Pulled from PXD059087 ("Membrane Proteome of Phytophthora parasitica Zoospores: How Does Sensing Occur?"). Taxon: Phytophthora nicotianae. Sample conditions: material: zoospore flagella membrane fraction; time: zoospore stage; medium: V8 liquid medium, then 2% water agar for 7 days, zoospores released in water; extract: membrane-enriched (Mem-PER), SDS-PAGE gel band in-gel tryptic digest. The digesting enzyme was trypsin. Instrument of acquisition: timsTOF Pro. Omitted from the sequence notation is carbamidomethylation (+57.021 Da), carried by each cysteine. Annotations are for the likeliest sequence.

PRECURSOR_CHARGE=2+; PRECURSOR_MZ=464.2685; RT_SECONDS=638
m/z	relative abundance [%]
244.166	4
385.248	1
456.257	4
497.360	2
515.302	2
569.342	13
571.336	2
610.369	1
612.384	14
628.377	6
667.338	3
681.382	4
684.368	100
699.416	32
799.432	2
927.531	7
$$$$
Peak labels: 244.166 y2, 456.257 int ALRD, 569.342 b5, 610.369 y5-18, 628.377 y5, 667.338 b6-17, 684.368 b6, 699.416 y6, 927.531 prec
ID: DIALRDPK
Match probability: 99%
Cleavages seen: 4 of 7; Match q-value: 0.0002; Measured neutral mass: 926.522 Da